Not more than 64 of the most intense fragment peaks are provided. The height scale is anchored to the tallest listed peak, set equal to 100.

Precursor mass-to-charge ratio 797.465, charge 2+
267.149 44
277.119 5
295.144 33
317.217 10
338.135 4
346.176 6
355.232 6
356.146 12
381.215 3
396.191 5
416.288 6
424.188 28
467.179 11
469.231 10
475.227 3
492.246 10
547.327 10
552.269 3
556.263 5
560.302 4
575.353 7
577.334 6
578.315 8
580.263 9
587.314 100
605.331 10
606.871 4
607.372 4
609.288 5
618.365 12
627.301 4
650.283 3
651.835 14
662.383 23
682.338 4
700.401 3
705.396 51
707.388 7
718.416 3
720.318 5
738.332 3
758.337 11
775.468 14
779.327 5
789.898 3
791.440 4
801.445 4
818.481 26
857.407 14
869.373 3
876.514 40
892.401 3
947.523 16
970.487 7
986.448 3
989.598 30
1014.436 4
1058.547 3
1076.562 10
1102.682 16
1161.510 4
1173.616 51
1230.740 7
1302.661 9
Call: YSIQLITLSSIISR, very high, 99%
PTMs: none
Molecular formula: C72H124N18O22
Theoretical neutral mass: 1592.9138 Da
Neutral mass: 1592.915 Da
Order not fixed by the main ion series: Y1-I3, S10-R14
Marked peaks: 346.176 b_3-H2O, 355.232 internal-IQL, 492.246 b_4, 575.353 y_5, 577.334 a_5, 587.314 b_5-H2O, 605.331 b_5, 606.871 y_11-H2O^2, 607.372 y_11-H2O^2 13C, 662.383 y_6, 700.401 b_6-H2O, 718.416 b_6, 775.468 y_7, 801.445 b_7-H2O, 876.514 y_8, 989.598 y_9, 1102.682 y_10, 1230.740 y_11

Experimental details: The sample analysed here came from Adineta vaga. The sample: material: whole animal soluble protein extract. Cleaved with trypsin. MS used: timsTOF Pro.